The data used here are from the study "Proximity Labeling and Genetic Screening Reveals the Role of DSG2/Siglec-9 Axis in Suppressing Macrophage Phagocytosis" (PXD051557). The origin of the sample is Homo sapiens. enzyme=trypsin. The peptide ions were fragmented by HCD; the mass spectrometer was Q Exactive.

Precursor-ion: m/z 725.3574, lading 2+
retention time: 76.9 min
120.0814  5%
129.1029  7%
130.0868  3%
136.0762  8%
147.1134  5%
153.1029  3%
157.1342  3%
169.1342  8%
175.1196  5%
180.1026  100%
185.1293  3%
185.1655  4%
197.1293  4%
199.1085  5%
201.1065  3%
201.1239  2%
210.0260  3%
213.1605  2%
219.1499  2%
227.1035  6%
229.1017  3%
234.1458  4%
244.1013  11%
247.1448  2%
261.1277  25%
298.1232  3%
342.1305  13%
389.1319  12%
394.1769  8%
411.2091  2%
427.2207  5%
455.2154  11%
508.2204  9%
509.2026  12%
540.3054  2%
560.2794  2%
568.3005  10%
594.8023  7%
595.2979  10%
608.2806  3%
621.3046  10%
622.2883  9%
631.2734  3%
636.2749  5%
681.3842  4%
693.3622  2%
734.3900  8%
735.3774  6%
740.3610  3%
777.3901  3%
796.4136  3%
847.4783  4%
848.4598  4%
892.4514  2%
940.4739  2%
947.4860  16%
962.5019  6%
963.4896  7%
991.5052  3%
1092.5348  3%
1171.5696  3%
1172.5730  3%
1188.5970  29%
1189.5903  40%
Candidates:
- IM[Oxidation]PEDIIIN[Deamidated]C[Carbamidomethyl]SK - 85%
- something unlisted - 15%
Modifications: oxidation on M2, deamidation on N9 and carbamidomethylation on C10 | Elemental formula: C61H104N14O22S2 | Error: +7.7 ppm | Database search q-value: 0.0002 | Species: Homo sapiens | Measured neutral mass: 1448.700 Da
Fragment matches: 1189.5903 y10, 261.1277 b2, 342.1305 internal-PED, 509.2026 y4, 455.2154 internal-PEDI, 568.3005 internal-PEDII, 595.2979 y10^2+, 622.2883 y5, 394.1769 y3, 963.4896 y8, 129.1029 y1-H2O, 735.3774 y6, 147.1134 y1, 197.1293 b2-CH4SO, 234.1458 y2, 848.4598 y7, 681.3842 internal-PEDIII, 1172.5730 y10-NH3, 1171.5696 y10-H2O, 130.0868 y1-NH3, 1092.5348 y9